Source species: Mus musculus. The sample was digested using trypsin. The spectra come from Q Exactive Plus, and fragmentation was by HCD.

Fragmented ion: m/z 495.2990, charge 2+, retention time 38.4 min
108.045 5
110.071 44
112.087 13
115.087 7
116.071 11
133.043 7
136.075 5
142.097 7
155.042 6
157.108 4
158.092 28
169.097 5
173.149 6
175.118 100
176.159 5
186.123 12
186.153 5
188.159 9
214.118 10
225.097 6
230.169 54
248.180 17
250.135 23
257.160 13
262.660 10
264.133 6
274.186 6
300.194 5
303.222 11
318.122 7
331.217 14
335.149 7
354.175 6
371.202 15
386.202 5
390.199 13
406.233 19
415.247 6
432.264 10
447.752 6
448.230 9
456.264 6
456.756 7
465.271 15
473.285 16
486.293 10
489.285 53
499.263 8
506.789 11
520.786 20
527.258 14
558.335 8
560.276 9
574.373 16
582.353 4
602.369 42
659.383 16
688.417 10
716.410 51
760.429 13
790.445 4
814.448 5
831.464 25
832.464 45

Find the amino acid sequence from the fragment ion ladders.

The precursor is at m/z 495.2990, its charge is 2+, and its neutral mass is 988.583 Da.

y ions read from the C-terminal end; the starting point is water plus a proton (19.018):
y1 175.118: +156.100 = R
y2 274.186: +99.068 = V
y 558.335: +284.149 = maybe Q + R; order not shown
y 659.383: +101.048 = T
Interval from the last y ion to the full peptide (MH+): 330.21 = T with the terminal +229.16

b series, read from the N-terminus, starting from a proton (1.007):
b1 331.217: +330.210 = T with the terminal +229.16
b2 432.264: +101.047 = T
b3 489.285: +57.021 = G
b4 602.369: +113.084 = L/I
b5 716.410: +114.041 = N
MH+ minus water minus the last b ion: 255.17 = maybe R + V; order not shown

Record: peptide [+229.1629]-TTGINVR, matched; mass 988.587 Da, calculated. The steps do not tell L from I, so the letters chosen there are not shown by the ladders.

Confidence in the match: 99%
Peak identities: 175.118 -> y1+, 274.186 -> y2+, 558.335 -> y5+, 659.383 -> y6+, 331.217 -> b1+, 432.264 -> b2+, 489.285 -> b3+, 602.369 -> b4+, 716.410 -> b5+, 157.108 -> y1-H2O+, 158.092 -> y1-NH3+, 257.160 -> y2-NH3+, 371.202 -> y3-NH3+, 303.222 -> a1+, 574.373 -> a4+, 688.417 -> a5+, 486.293 -> p-H2O++, 386.202 -> internal TGIN, 112.087 -> Imm-R-NH3, 230.169 -> whole tag